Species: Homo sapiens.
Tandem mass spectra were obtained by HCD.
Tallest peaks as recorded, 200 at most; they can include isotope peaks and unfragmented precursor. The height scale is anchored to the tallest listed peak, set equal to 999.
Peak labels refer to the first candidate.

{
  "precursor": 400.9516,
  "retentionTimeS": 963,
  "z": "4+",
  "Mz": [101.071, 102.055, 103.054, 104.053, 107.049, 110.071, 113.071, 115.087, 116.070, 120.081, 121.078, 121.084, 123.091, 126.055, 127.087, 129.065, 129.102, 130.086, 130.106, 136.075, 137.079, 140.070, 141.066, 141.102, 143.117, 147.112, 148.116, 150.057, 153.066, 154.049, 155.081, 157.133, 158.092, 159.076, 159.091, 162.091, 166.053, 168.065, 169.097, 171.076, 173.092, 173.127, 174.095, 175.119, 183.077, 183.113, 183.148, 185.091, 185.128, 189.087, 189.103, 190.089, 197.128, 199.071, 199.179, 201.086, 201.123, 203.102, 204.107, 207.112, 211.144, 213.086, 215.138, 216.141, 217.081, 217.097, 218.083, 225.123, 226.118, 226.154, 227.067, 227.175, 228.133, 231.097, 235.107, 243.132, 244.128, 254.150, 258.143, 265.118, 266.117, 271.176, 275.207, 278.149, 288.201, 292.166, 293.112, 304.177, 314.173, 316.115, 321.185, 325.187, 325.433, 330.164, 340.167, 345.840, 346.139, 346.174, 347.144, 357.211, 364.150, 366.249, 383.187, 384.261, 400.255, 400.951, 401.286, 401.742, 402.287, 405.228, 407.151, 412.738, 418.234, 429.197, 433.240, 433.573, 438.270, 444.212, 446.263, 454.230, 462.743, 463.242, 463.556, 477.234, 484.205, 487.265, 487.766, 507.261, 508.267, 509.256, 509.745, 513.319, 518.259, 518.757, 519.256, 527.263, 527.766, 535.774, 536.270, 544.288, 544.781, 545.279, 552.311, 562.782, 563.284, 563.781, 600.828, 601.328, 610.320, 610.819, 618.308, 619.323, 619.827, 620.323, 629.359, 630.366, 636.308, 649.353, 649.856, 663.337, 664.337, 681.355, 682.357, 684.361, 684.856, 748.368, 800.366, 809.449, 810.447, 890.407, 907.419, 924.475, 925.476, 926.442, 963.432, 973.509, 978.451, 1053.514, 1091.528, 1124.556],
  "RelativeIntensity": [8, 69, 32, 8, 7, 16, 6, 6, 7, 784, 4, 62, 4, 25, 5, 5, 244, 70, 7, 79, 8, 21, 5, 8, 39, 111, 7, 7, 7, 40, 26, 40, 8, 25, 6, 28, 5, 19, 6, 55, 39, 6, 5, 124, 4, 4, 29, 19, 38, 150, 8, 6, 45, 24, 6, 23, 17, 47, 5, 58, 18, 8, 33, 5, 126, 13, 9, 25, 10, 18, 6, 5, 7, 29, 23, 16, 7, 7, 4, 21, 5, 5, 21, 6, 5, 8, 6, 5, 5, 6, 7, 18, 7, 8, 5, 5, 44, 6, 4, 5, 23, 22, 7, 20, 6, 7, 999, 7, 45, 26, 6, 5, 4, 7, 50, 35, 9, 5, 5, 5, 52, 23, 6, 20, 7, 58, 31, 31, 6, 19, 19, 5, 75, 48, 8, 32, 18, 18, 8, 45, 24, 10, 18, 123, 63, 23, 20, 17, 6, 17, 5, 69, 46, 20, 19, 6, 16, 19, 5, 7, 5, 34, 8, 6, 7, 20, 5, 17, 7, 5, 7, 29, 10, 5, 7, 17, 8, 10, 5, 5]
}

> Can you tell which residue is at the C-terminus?
The residue is lysine (K).

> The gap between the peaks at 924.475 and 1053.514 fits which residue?
The gap comes to 129.039. The residue that fits is glutamate (E), residue mass 129.043.

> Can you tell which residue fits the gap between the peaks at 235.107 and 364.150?
That is a gap of 129.043, so it matches glutamate (E) (residue mass 129.043).

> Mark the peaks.
147.112 y_1, 275.207 y_2, 438.270 y_3, 552.311 y_4, 681.355 y_5, 809.449 y_6, 405.228 y_6++, 924.475 y_7, 462.743 y_7++, 1053.514 y_8, 527.263 y_8++, 1124.556 y_9, 562.782 y_9++, 619.323 y_10++, 235.107 b_2, 364.150 b_3, 477.234 b_4, 129.102 y_1-H2O, 130.086 y_1-NH3, 663.337 y_5-H2O, 454.230 y_7-NH3++, 518.259 y_8-H2O++, 610.320 y_10-H2O++, 217.097 b_2-H2O, 346.139 b_3-H2O, 207.112 a_2, 400.951 precursor++++, 157.133 int LA-CO, 173.092 int AE-CO, 183.077 int AE-H2O, 185.128 int LA, 189.087 int SE-CO, 199.071 int SE-H2O, 201.086 int AE, 215.138 int EL-CO, 217.081 int SE, 225.123 int EL-H2O, 243.132 int EL, 244.128 int DK, 258.143 int KE, 292.166 int YK, 316.115 int AED, 330.164 int SEL, 429.197 int LAED, 102.055 imm. E, 120.081 imm. F, 136.075 imm. Y, 121.084 imm. F isotope, 130.106 y_1-H2O isotope, 137.079 imm. Y isotope, 148.116 y_1 isotope, 174.095 int AE-CO isotope, 190.089 int SE-CO isotope, 216.141 int EL-CO isotope, 218.083 int SE isotope, 347.144 b_3-H2O isotope, 463.242 y_7++ isotope, 518.757 y_8-H2O++ isotope, 519.256 y_8-H2O++ 2nd isotope, 527.766 y_8++ isotope, 563.284 y_9++ isotope, 563.781 y_9++ 2nd isotope, 619.827 y_10++ isotope, 620.323 y_10++ 2nd isotope, 664.337 y_5-H2O isotope, 682.357 y_5 isotope, 810.447 y_6 isotope, 925.476 y_7 isotope

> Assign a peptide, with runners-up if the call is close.
FSELAEDKENYKK
Probability correct: 0.99

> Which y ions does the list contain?
y1, y2, y3, y4, y5, y6, y7, y8, y9 and y10.

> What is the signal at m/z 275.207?
The m/z 275.207 peak is y_2, meaning the last 2 residues (KK), charge 1+.